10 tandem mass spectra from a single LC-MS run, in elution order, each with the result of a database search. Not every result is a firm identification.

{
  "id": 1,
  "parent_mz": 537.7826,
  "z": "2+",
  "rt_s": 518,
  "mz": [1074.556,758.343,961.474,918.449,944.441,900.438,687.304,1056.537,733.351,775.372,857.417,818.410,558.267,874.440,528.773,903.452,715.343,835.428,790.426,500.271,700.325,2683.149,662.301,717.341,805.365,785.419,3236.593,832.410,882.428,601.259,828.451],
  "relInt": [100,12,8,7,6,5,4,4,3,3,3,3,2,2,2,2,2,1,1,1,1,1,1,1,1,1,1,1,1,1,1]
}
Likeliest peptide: LSVAEERDR
Confidence: very strong, 99%
Other contenders: none in contention
Elemental formula: C43H75N15O17; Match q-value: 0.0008; Observed mass: 1073.551 Da
Assigned peaks: b5 (500.27) | precursor-H2O++ (528.77) | y4-NH3 (558.27) | y5-NH3 (687.30) | y6-NH3 (758.34) | y6 (775.37) | b7 (785.42) | y7-NH3 (857.42) | y7 (874.44) | b8-H2O (882.43) | b8 (900.44) | y8-NH3 (944.44) | y8 (961.47) | precursor (1074.56)

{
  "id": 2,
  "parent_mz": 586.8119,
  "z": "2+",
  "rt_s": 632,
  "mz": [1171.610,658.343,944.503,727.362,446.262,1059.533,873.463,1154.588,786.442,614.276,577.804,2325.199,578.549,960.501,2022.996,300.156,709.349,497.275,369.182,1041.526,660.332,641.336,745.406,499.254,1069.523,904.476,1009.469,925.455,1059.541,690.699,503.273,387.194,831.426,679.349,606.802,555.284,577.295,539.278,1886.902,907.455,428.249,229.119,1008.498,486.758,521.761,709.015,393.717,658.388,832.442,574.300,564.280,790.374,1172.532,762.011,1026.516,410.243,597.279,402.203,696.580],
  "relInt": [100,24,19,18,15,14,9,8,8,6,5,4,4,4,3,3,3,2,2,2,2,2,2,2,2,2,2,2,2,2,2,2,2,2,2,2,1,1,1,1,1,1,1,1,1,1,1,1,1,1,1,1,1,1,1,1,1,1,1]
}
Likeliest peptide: LDASKPDPTTK
Confidence: very strong, 99%
Other contenders: none in contention
Elemental formula: C50H85N13O19; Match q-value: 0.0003; Observed mass: 1171.609 Da
Assigned peaks: b2 (229.12) | b3 (300.16) | b4-H2O (369.18) | b4 (387.19) | y7++ (393.72) | y4-H2O (428.25) | y4 (446.26) | b5-H2O (497.28) | y10-NH3++ (521.76) | precursor-H2O++ (577.80) | y6 (658.34) | b7-H2O (709.35) | b7 (727.36) | y7 (786.44) | y8 (873.46) | b9-H2O (907.46) | b9 (925.46) | y9 (944.50) | b10-H2O (1008.50) | b10-NH3 (1009.47) | b10 (1026.52) | y10-H2O (1041.53) | y10 (1059.53)

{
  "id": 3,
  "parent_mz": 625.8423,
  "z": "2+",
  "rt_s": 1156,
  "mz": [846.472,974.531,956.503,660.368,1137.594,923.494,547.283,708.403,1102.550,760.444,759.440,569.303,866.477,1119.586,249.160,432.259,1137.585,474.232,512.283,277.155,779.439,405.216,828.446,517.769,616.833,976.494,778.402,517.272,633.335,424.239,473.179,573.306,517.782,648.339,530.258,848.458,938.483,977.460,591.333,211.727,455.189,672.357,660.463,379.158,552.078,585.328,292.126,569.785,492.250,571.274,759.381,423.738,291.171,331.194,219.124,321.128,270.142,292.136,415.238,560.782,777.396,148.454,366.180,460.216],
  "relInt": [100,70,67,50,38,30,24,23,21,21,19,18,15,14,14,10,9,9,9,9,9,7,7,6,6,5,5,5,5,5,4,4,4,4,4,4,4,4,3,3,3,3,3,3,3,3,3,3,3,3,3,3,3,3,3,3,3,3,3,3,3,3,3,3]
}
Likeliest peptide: IYQSVIDKER
Confidence: very strong, 99%
Other contenders: none in contention
Elemental formula: C55H91N15O18; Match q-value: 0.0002; Observed mass: 1249.670 Da
Assigned peaks: a2 (249.16) | b2 (277.16) | b3 (405.22) | y7++ (423.74) | y3 (432.26) | b4-H2O (474.23) | b4 (492.25) | y4-NH3 (530.26) | y4 (547.28) | y9-NH3++ (560.78) | y9++ (569.30) | b5-H2O (573.31) | precursor-H2O++ (616.83) | y5 (660.37) | y6 (759.44) | y7 (846.47) | y8 (974.53) | y9-H2O (1119.59) | y9 (1137.59)

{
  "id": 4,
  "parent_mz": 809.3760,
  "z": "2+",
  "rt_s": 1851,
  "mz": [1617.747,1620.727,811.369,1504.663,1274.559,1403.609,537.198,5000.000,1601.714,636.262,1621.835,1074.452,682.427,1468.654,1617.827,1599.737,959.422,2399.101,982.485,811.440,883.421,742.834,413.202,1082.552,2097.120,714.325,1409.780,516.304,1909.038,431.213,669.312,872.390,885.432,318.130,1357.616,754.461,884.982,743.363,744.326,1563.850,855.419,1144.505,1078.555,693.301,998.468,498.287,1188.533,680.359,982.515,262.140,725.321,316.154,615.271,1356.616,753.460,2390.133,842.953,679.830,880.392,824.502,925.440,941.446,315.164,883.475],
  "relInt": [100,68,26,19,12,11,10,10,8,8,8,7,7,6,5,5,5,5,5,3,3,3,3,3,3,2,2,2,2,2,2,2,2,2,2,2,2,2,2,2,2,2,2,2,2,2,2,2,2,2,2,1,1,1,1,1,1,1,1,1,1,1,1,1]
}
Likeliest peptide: ITESLDSHVVC(+57.02)DDK
Confidence: very strong, 99%
Other contenders: none in contention
Elemental formula: C66H108N18O27S; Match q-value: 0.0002; Observed mass: 1616.737 Da
Assigned peaks: y2 (262.14) | TES internal (318.13) | b4-H2O (413.20) | b4 (431.21) | y4 (537.20) | y5 (636.26) | y12-H2O++ (693.30) | y13-NH3++ (744.33) | a8 (855.42) | y7 (872.39) | b8 (883.42) | y8 (959.42) | b9 (982.49) | y9 (1074.45) | y11 (1274.56) | b12 (1356.62) | b12 M+1 (1357.62) | y12 (1403.61) | y13 (1504.66) | precursor (1617.75)

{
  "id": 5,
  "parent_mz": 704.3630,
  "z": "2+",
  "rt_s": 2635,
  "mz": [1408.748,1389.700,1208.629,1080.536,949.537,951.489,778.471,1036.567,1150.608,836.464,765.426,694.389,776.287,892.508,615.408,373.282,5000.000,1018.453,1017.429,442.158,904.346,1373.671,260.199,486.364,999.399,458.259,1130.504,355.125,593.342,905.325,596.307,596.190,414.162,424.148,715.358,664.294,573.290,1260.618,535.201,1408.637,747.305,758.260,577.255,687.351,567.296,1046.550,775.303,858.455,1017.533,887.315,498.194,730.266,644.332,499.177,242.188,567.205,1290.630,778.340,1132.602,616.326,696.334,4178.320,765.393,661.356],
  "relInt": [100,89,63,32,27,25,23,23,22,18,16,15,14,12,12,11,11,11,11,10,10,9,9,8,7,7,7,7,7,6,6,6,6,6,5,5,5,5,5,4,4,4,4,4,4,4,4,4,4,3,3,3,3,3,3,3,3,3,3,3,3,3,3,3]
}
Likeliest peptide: QENSGNYELLLK
Confidence: weak, 50%
Other contenders: QENSGNYELILK [weak, 50%]
The I/L forms fit the peaks equally well.
Observed mass: 1406.711 Da
Assigned peaks, assuming the first: y2-H2O (242.19) | y2 (260.20) | b3-NH3 (355.13) | y3 (373.28) | b4-NH3 (442.16) | y4 (486.36) | b5-H2O (498.19) | b5-NH3 (499.18) | y10-NH3++ (567.30) | y5 (615.41) | b7-H2O (775.30) | b7-NH3 (776.29) | y6 (778.47) | y7 (892.51) | b8-H2O (904.35) | b8-NH3 (905.33) | y8 (949.54) | b9-H2O (1017.43) | y9 (1036.57) | b10-H2O (1130.50) | y10-H2O (1132.60) | y10 (1150.61)
Further peaks fit a co-eluting peptide: SLKEDAATFASLR, 2+, precursor 704.88. Ions: b4 (458.26) | b5 (573.29) | y5 (593.34) | y6 (694.39) | b7 (715.36) | y7 (765.43) | y8 (836.46) | y9 (951.49) | y10 (1080.54) | y11 (1208.63)

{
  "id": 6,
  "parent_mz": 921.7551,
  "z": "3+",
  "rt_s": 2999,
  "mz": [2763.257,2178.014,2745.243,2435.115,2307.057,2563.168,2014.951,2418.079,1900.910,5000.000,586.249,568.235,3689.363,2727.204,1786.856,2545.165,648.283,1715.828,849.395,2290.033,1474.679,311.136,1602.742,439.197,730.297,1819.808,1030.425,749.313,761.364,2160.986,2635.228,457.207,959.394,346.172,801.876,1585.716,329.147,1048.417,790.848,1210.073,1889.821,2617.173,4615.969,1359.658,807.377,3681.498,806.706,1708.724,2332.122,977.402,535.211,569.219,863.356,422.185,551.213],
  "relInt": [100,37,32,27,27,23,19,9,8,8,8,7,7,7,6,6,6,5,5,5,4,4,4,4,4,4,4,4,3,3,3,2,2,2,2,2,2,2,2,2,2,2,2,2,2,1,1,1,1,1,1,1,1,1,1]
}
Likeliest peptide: EAQQEYNNALQDGHGAYLLEQDEK
Confidence: very strong, 99%
Other contenders: none in contention
Elemental formula: C117H175N33O45; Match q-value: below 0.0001; Observed mass: 2762.243 Da
Assigned peaks: b3-H2O (311.14) | b3 (329.15) | b4-H2O (439.20) | b4 (457.21) | b5-H2O (568.24) | b5-NH3 (569.22) | b5 (586.25) | y5 (648.28) | b6 (749.31) | y6 (761.36) | b14-H2O++ (790.85) | y14++ (801.88) | b7 (863.36) | b8-H2O (959.39) | b8 (977.40) | b9-H2O (1030.43) | y12 (1359.66) | y13 (1474.68) | y14-NH3 (1585.72) | y14 (1602.74) | b16-H2O (1708.72) | y15 (1715.83) | y16 (1786.86) | b17 (1889.82) | y17 (1900.91) | y18 (2014.95) | y19-NH3 (2160.99) | y19 (2178.01) | y20-NH3 (2290.03) | y20 (2307.06) | y21-NH3 (2418.08) | y21 (2435.12) | y22-H2O (2545.17) | y22 (2563.17) | b23 (2617.17) | precursor (2763.26)

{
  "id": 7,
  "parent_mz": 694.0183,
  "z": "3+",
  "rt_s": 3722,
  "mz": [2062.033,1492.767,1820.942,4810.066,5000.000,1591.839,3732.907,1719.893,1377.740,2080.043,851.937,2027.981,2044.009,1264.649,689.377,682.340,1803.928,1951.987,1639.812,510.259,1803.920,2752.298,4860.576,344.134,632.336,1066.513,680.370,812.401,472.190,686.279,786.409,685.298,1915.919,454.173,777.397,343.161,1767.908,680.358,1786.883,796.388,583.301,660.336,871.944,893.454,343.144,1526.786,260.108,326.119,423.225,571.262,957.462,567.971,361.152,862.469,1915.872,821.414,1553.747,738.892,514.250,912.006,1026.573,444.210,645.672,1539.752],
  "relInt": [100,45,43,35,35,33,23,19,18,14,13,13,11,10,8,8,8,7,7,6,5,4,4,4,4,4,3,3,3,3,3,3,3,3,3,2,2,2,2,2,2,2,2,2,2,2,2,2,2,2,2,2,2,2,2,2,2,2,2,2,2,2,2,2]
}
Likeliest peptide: QMTQVDLVVRDDAVSFEK
Confidence: very strong, 99%
Other contenders: none in contention
Elemental formula: C89H146N24O31S; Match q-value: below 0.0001; Observed mass: 2079.033 Da
Assigned peaks: b2 (260.11) | b3-H2O (343.14) | QVD internal (343.16) | b3-NH3 (344.13) | b3 (361.15) | y3 (423.23) | TQVD internal (444.21) | b4-NH3 (472.19) | y4 (510.26) | b5-NH3 (571.26) | y10++ (583.30) | y6 (680.36) | y12-H2O++ (680.37) | b6-H2O (685.30) | b6-NH3 (686.28) | y12++ (689.38) | b14-NH3++ (777.40) | y15-NH3++ (851.94) | y9 (1066.51) | y11 (1264.65) | y12 (1377.74) | y13 (1492.77) | b14-NH3 (1553.75) | y14 (1591.84) | b15-H2O (1639.81) | y15 (1719.89) | b16-H2O (1786.88) | y16-NH3 (1803.92) | y16 (1820.94) | b17-H2O (1915.92) | y17 (1951.99) | precursor (2080.04)

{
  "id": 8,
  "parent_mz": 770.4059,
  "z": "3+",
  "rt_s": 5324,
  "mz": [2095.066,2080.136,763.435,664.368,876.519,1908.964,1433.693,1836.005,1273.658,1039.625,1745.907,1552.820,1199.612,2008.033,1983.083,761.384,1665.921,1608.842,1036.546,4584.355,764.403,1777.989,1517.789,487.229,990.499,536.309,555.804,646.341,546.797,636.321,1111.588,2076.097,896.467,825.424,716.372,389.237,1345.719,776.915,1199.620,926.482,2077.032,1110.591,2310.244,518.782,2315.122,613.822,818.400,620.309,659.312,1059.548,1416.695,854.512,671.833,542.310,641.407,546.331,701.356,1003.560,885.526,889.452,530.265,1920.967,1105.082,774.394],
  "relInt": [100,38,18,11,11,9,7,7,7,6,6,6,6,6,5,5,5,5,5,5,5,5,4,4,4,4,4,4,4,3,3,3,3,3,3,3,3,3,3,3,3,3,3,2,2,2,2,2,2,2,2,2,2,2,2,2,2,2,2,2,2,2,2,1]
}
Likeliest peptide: TLSVYHPQLAYC(+57.02)IVQFLEK
Confidence: very strong, 99%
Other contenders: none in contention
Elemental formula: C108H165N25O29S; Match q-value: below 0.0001; Observed mass: 2308.196 Da
Assigned peaks: y3 (389.24) | SVYH internal (487.23) | y8++ (518.78) | y4 (536.31) | b10-H2O++ (546.80) | b10++ (555.80) | y5 (664.37) | b6 (701.36) | y6 (763.44) | precursor-H2O+++ (764.40) | y7 (876.52) | b8 (926.48) | y8 (1036.55) | b10 (1110.59) | b10 M+1 (1111.59) | y9 (1199.61) | b11 (1273.66) | b12 (1433.69) | y13 (1608.84) | y14 (1745.91) | y15 (1908.96) | b16 (1920.97) | y16 (2008.03) | y17-H2O (2077.03) | y17 (2095.07)

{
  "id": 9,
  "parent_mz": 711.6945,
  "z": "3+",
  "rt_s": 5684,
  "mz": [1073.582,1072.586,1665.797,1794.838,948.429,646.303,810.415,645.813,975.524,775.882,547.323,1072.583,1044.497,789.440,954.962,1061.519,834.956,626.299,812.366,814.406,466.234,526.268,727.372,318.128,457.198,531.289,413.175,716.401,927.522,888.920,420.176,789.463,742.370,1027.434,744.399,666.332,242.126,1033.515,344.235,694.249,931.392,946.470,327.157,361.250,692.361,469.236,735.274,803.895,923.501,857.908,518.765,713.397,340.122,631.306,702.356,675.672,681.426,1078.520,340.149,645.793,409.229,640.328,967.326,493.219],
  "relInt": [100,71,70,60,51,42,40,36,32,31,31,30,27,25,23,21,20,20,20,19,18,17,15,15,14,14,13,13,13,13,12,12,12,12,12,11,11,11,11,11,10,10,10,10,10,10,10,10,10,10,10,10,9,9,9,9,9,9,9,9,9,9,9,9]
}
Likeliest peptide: WMFKPEEIPWEIWTIK
Confidence: strong, 90%
Other contenders: none in contention
Elemental formula: C106H149N21O24S; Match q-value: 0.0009; Observed mass: 2132.062 Da
Assigned peaks: b2 (318.13) | y3 (361.25) | EIPW internal (526.27) | y4 (547.32) | y6 (789.44) | y13++ (834.96) | b7-NH3 (931.39) | b7 (948.43) | y7 (975.52) | a8 (1033.52) | b8-NH3 (1044.50) | b8 (1061.52) | y8 (1072.58)

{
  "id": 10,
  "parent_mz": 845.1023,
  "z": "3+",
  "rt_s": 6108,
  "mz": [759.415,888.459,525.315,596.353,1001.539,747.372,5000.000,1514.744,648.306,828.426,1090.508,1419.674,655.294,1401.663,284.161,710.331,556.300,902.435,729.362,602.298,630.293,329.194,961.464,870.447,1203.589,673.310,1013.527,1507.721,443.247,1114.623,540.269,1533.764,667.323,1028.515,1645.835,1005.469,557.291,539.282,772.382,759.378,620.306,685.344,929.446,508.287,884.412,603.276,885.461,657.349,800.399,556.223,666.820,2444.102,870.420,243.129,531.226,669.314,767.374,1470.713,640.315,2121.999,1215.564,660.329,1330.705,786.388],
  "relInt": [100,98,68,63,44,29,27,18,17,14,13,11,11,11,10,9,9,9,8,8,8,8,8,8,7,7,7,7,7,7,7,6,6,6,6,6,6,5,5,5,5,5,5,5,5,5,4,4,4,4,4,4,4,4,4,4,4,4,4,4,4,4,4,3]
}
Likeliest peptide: SSLSC(+57.02)VVVDELETLLEYAPVGPR
Confidence: strong, 90%
Other contenders: none in contention
Elemental formula: C111H181N27O38S; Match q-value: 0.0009; Observed mass: 2532.285 Da
Assigned peaks: y3 (329.19) | y5-NH3 (508.29) | y5 (525.32) | y6 (596.35) | y7 (759.42) | y8-H2O (870.45) | y8 (888.46) | b9-H2O (929.45) | y9 (1001.54) | y10 (1114.62) | b13-H2O (1401.66) | b13 (1419.67) | b14-H2O (1514.74) | b15 (1645.84)

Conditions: The biological material was derived from Adineta vaga. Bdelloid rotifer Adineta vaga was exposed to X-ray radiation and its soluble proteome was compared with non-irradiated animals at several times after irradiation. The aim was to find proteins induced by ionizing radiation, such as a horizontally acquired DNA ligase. Conditions of this sample: material: whole animal soluble protein extract. enzyme=trypsin. Acquisition instrument: timsTOF Pro.